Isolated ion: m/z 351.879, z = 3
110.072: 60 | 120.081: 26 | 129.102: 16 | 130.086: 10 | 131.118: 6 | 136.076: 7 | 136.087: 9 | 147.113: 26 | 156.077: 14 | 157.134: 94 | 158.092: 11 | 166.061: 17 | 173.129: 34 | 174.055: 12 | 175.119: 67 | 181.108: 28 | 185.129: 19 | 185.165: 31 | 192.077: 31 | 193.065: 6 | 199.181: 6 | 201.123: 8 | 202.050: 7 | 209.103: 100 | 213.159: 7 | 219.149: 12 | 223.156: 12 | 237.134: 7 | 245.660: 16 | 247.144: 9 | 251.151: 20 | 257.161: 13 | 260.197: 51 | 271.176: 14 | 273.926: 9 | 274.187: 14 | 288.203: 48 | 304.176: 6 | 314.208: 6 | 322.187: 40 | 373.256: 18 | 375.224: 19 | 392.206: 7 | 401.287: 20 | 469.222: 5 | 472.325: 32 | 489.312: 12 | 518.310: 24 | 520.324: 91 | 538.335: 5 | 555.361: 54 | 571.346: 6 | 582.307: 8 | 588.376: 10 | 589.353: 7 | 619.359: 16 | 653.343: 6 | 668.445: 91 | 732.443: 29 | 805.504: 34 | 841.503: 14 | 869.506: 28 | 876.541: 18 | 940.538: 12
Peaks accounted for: y1 = 175.119 | y2 = 288.203 | y3 = 401.287 | y4 = 472.325 | y5 = 619.359 | y6 = 732.443 | y7 = 869.506 | y8 = 940.538 | b2 = 185.129 | b3 = 322.187 | b5 = 582.307 | b6 = 653.343 | y1-NH3 = 158.092 | y2-NH3 = 271.176 | y5-CH4SO = 555.361 | y6-CH4SO = 668.445 | y7-CH4SO = 805.504 | y8-CH4SO = 876.541 | b3-H2O = 304.176 | b5-CH4SO = 518.310 | a2 = 157.134 | int. AHLM[Oxidation] = 469.222 | imm H = 110.072
Ranked matches:
1. LAHLM[Oxidation]ALLR (prob. 99%)
Modified residues: oxidation on M5 | Calculated monoisotopic mass: 1052.6165 Da | Intensity explained: 49% | Backbone bonds with an ion: 8 of 8 | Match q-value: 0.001 | Precursor neutral mass: 1052.615 Da | Residues the ladder does not order: none

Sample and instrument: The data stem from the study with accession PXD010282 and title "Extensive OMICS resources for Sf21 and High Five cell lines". The study's record names Spodoptera frugiperda and Trichoplusia ni. Sample details: strain: Sf21; material: cells; extract: tryptic peptides, high pH reversed-phase prefractionated; method: MaxQuant Andromeda peak list, HCD FTMS. Proteins were cut into peptides with trypsin. Fragments with a clear isotope pattern were recalculated as singly charged ions.